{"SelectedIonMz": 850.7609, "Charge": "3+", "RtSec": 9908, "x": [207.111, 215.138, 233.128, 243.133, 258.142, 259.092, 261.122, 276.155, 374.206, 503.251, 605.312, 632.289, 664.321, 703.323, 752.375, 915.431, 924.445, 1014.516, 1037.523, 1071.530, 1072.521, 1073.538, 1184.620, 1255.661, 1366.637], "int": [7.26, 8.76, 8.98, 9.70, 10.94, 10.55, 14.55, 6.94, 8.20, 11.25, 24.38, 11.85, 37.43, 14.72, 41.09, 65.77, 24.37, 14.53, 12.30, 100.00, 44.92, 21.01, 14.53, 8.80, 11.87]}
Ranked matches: {"SFKDSVPYIEEALGVYFTEVEK": "99%"}
PTMs: none | Theoretical neutral mass: 2549.2577 Da | Mass error: +1.2 ppm | Protein: Protein COS2 (COS2, P0CX12) | Protein's organism: Saccharomyces cerevisiae | Precursor neutral mass: 2549.261 Da
Fragment assignments:
a2	207.111
internal IE-CO	215.138
internal PY-CO	233.128
internal IE	243.133
y2-H2O	258.142
internal EE	259.092
internal PY	261.122
y2	276.155
internal PYI	374.206
internal PYIE	503.251
y5	605.312
internal PYIEE	632.289
b6	664.321
internal PYIEEA	703.323
y6	752.375
y7	915.431
b8	924.445
y8	1014.516
b9	1037.523
y9	1071.530
y10	1184.620
y11	1255.661
b12	1366.637

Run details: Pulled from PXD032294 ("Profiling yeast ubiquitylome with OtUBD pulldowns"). Biological source: Saccharomyces cerevisiae. Recorded for this sample: material: whole cell lysate, affinity pulldown eluate; medium: YPD; time: mid-exponential phase. Protein digestion was performed with trypsin. The instrument was Q Exactive.